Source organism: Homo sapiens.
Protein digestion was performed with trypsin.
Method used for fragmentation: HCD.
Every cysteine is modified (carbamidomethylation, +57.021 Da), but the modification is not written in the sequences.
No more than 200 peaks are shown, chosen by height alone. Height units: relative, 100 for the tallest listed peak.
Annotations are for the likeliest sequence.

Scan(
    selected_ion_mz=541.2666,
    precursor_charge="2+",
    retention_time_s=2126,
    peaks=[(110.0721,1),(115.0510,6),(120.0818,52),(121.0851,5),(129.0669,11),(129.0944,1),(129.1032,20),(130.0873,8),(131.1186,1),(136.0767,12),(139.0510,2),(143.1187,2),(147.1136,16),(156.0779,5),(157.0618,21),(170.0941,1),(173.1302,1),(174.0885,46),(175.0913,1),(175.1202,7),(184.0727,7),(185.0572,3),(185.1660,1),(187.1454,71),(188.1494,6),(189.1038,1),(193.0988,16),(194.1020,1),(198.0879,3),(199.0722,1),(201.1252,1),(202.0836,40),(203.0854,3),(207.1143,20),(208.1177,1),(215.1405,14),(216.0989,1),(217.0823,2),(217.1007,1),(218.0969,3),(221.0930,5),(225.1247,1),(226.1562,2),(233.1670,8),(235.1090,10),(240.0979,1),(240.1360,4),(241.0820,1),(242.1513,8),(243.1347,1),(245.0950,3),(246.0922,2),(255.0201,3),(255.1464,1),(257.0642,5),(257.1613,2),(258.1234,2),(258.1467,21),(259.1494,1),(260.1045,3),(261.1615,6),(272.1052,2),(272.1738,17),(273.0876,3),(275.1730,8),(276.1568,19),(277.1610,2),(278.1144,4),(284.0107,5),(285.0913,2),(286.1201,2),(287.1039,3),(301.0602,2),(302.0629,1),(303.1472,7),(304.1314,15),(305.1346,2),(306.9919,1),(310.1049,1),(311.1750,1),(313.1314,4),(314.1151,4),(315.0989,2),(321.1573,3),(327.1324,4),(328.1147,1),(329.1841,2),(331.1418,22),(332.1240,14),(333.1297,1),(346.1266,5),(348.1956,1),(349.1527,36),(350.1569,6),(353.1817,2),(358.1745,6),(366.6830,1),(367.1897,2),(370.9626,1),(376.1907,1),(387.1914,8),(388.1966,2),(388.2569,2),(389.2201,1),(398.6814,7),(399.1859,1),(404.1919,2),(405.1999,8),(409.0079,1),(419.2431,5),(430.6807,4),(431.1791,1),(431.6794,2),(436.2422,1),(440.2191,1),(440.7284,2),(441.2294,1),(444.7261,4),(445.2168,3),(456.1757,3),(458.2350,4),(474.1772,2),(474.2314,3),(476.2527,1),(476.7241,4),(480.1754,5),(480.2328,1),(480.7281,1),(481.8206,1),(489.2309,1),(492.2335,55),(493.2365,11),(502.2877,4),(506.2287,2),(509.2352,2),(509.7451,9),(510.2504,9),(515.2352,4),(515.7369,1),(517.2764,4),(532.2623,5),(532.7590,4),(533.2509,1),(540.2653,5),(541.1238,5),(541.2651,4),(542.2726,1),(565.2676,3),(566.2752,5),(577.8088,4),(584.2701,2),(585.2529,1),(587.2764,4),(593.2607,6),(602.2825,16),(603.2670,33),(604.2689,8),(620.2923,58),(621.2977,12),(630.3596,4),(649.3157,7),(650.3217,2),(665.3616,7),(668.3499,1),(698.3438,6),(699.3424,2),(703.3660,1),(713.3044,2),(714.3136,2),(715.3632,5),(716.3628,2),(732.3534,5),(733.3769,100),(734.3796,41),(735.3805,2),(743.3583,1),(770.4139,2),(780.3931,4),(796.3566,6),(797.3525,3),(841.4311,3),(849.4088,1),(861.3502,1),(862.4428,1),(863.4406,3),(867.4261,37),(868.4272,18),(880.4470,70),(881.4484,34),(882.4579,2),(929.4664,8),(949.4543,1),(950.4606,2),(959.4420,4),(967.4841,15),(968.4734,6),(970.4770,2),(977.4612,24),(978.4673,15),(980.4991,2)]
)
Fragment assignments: 147.1136 y1 +K; 276.1568 y2 +E; 405.1999 y3 +E; 492.2335 y4 +S; 620.2923 y5 +Q; 733.3769 y6 +L; 367.1897 y6^2+; 880.4470 y7 +F; 440.7284 y7^2+; 967.4841 y8 +S; 202.0836 b2 +NS; 349.1527 b3 +F; 129.1032 y1-18; 130.0873 y1-17; 258.1467 y2-18; 387.1914 y3-18; 602.2825 y5-18; 603.2670 y5-17; 715.3632 y6-18; 862.4428 y7-18; 950.4606 y8-17; 184.0727 b2-18; 185.0572 b2-17; 331.1418 b3-18; 332.1240 b3-17; 174.0885 a2; 321.1573 a3; 532.2623 precursor-18^2+; 541.2651 precursor^2+; 198.0879 QS-18 internal; 199.0722 SE-18 internal; 207.1143 SF-28 internal; 216.0989 QS internal; 217.0823 SE internal; 217.1007 SF-18 internal; 233.1670 FL-28 internal; 235.1090 SF internal; 242.1513 LQ internal; 261.1615 FL internal; 311.1750 LQS-18 internal; 328.1147 SEE-18 internal; 329.1841 LQS internal; 346.1266 SEE internal; 348.1956 SFL internal; 389.2201 FLQ internal; 476.2527 SFLQ internal; 120.0818 imm. F; 121.0851 imm. F iso1; 175.0913 a2 iso1; 203.0854 b2 iso1; 208.1177 SF-28 internal iso1; 259.1494 y2-18 iso1; 277.1610 y2 iso1; 333.1297 b3-17 iso1; 350.1569 b3 iso1; 388.1966 y3-18 iso1; 441.2294 y7^2+ iso1; 493.2365 y4 iso1; 532.7590 precursor-18^2+ iso1; 604.2689 y5-17 iso1; 621.2977 y5 iso1; 716.3628 y6-18 iso1; 734.3796 y6 iso1; 735.3805 y6 iso2; 881.4484 y7 iso1; 882.4579 y7 iso2
Candidate: NSFLQSEEK - 0.99
Molecular formula: C46H72N12O18
Monoisotopic mass: 1080.5088 Da
Intensity explained: 59%
Bonds covered: 8 of 8
From protein: Uncharacterized protein C16orf46 (C16orf46, Q6P387)
Location: 231-239
Observed mass: 1080.519 Da
Order not fixed by the main ion series: none